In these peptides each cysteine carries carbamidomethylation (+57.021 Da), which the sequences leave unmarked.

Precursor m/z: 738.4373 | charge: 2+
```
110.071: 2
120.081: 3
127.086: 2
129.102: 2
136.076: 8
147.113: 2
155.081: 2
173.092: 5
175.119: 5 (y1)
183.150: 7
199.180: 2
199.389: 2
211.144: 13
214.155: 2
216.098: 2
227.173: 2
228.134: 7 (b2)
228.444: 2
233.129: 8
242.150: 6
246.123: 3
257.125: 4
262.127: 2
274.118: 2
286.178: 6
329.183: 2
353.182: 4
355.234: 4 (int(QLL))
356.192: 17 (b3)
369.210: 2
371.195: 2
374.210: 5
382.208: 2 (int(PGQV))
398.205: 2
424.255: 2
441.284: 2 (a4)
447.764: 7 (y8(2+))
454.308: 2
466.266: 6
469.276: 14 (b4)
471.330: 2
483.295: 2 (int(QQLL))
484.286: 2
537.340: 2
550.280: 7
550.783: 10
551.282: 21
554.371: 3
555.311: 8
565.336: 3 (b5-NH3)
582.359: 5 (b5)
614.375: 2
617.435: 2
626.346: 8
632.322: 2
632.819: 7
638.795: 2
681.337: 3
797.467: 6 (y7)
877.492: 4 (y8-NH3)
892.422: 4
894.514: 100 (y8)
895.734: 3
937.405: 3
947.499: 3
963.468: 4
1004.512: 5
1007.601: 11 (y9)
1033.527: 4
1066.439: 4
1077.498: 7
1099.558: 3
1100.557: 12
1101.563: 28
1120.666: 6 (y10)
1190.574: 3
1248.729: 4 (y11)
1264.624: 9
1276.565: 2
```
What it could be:
  VQQLLPPGQVQIR: 99%
Mass error: -1.3 ppm | Share of listed intensity explained: 41% | Bond coverage: 6 of 12 | Observed mass: 1474.860 Da | Residues whose order the peaks leave open: V1-Q2, P7-I12

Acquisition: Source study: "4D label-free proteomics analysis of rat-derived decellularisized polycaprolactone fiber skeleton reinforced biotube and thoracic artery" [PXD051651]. The origin of the sample is Rattus norvegicus. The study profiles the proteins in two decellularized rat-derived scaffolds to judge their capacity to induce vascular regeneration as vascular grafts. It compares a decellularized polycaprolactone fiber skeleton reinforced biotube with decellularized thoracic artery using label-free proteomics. Proteins were subjected to digestion with trypsin. Precursors were fragmented using HCD; instrument: Orbitrap Fusion.